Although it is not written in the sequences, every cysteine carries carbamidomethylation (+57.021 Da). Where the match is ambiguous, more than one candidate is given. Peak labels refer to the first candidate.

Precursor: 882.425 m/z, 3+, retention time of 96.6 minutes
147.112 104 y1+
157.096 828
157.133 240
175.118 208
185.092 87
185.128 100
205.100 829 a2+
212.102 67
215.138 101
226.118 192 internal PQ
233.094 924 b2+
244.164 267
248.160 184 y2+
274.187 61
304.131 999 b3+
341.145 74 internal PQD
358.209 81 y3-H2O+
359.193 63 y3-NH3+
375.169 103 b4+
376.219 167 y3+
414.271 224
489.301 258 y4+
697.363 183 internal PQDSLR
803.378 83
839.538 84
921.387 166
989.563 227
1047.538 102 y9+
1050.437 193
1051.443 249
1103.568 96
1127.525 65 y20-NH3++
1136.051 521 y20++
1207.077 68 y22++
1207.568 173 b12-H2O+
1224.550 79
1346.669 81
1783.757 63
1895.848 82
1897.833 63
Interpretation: TMAAPQDSLRPGEEDEGMQLLQTK [fairly confident, 90%]
Theoretical neutral mass: 2644.2473 Da
Bond coverage: 8 of 23
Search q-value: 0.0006
Source protein: Receptor for retinol uptake STRA6 (STRA6, Q9BX79)
Species: Homo sapiens
Precursor neutral mass: 2644.253 Da

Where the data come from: The sample under study is from Homo sapiens. Sample conditions: material: primary meningeal cells; extract: tryptic digest, total proteome. The protease used was trypsin. Spectra were acquired on Q Exactive HF.